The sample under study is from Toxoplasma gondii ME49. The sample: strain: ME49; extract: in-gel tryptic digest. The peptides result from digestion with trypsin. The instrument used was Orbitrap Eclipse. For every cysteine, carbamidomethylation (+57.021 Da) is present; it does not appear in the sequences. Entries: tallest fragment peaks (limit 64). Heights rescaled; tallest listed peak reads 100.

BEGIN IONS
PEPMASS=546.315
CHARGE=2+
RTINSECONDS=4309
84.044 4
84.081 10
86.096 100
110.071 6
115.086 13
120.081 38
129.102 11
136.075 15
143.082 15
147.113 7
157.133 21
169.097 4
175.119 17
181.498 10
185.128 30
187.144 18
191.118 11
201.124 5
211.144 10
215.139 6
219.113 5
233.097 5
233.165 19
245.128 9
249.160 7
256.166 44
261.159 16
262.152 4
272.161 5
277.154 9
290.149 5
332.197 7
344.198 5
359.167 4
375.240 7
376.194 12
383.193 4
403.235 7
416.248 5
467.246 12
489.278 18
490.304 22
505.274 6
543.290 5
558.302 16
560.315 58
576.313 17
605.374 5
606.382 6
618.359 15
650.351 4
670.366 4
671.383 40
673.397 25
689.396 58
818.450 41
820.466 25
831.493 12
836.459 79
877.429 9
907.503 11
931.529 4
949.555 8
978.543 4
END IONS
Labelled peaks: 147.113 y1; 490.304 y4; 618.359 y6; 689.396 y7; 836.459 y8; 907.503 y9; 978.543 y10; 185.128 b2; 256.166 b3; 403.235 b4; 129.102 y1-H2O; 375.240 y3-H2O; 157.133 a2; 115.086 int(AA-CO); 143.082 int(AA); 169.097 int(AP); 191.118 int(AF-CO); 219.113 int(AF); 245.128 int(PF); 290.149 int(AAF); 344.198 int(PFV); 84.081 Imm-K-NH3; 86.096 Imm-L/I; 120.081 Imm-F
Proposed peptides:
- LAAFAGAPFVK, very strong
Mods: none | Intensity explained: 51% | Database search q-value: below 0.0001 | Protein match: ATP-dependent hsl protease ATP-binding subunit hslU, putative (TGME49_210730, A0A125YG24) | Location: 245-255 | Organism: Toxoplasma gondii | Measured neutral mass: 1090.615 Da